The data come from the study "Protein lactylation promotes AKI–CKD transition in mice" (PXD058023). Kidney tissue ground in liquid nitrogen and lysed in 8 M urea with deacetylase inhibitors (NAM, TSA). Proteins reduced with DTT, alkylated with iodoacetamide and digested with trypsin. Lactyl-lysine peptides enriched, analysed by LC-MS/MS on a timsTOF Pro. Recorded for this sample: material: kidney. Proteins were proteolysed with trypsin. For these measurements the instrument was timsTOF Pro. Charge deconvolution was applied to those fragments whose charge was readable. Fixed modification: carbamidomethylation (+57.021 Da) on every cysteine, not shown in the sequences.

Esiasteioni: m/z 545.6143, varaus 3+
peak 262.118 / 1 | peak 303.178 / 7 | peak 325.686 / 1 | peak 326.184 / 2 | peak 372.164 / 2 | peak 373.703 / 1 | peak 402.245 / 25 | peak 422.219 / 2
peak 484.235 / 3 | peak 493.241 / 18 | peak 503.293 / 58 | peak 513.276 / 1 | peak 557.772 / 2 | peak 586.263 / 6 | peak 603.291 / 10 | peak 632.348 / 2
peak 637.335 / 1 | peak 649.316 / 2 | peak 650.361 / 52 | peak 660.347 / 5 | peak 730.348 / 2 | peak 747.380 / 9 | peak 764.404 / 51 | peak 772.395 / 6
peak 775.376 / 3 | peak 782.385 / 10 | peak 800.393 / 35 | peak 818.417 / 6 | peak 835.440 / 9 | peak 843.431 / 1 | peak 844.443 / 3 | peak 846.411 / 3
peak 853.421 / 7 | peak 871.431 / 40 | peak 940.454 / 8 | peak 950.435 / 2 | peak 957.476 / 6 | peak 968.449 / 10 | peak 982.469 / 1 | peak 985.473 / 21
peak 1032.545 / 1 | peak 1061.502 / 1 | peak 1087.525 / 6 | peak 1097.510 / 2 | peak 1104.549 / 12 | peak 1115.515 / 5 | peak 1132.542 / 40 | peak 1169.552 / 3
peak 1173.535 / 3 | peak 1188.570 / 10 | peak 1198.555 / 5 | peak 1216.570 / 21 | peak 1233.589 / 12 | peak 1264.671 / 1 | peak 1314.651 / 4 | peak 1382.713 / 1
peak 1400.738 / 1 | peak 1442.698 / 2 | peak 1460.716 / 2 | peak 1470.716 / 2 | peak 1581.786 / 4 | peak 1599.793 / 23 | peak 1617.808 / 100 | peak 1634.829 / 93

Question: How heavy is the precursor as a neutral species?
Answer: In daltons, 1633.821, from (m/z − 1.00728) × 3.

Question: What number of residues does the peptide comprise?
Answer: The peptide has 13 residues.

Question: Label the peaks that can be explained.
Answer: y2 +QR (303.178); y3 +V (402.245); y4 +T (503.293); y5 +F (650.361); y5^2 (325.686); y6 +N (764.404); y7 +A (835.440); y11 (1400.738); b3 +YAH (372.164); b5 +VD (586.263); b6 +K[+86.0368] (800.393); b7 +A (871.431); b8 +N (985.473); b8^2 (493.241); b9 +F (1132.542); b10 +T (1233.589); b12 +VQ (1460.716); y6-17 (747.380); y6-18^2 (373.703); y7-17 (818.417); y8-17 (1032.545); y11-18 (1382.713); b6-18 (782.385); b7-18 (853.421); b8-17 (968.449); b8-18^2 (484.235); b9-17 (1115.515); b9-18^2 (557.772); b10-17 (1216.570); b11-18 (1314.651); b12-18 (1442.698); a6 (772.395); a7 (843.431); a8 (957.476); a9 (1104.549); parent (1634.829); internal NF (262.118)

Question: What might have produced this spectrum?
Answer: YAHVDK[+86.0368]ANFTVQR (confidence 90%)

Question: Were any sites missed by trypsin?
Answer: No missed sites.

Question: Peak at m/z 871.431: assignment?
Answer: The ion b7 accounts for m/z 871.431: the first 7 residues (YAHVDKA), charge 1+.

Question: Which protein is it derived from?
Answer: Glycine N-acyltransferase-like protein Keg1 (Keg1, Q9DCY0), residues 261 to 273.